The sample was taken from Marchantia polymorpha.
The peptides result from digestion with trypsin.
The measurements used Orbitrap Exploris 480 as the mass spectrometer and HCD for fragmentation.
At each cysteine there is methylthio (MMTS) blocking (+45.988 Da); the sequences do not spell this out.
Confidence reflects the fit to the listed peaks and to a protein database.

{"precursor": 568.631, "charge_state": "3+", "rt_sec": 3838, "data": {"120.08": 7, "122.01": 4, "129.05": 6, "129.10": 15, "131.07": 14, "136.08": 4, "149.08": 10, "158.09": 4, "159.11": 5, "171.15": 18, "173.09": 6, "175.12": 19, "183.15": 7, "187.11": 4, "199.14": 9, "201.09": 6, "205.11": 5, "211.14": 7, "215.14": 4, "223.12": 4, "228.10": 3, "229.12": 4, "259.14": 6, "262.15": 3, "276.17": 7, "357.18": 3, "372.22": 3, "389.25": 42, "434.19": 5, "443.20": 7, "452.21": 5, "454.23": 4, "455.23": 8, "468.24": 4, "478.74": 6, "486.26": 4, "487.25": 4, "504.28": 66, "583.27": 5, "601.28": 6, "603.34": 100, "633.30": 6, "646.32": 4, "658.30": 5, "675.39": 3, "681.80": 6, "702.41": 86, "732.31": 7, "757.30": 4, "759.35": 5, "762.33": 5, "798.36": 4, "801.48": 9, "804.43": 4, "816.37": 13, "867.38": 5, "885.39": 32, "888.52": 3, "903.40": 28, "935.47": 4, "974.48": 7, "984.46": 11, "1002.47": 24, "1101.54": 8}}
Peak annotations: y1 175.12, y2 276.17, y3 389.25, y4 504.28, y5 603.34, y6 702.41, y7 801.48, y8 888.52, b4 486.26, b5 601.28, b6 658.30, b7 759.35, b8 816.37, b9 903.40, b9++ 452.21, b10 1002.47, b11 1101.54, y1-NH3 158.09, y2-NH3 259.14, y3-NH3 372.22, y4-NH3 487.25, b2-NH3 211.14, b5-H2O 583.27, b8-H2O 798.36, b9-H2O 885.39, b9-H2O++ 443.20, b10-H2O 984.46, a10 974.48, internal-SV-CO 159.11, internal-VV-CO 171.15, internal-SV 187.11, internal-VV 199.14, internal-LT 215.14, internal-VE 229.12
Best hit: KVEEN[+0.9840]GTGSVVVDLTR
Posterior probability: 99%
Other contenders: none
Explained intensity: 77%
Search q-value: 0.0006
Residues the ladder does not order: K1-E4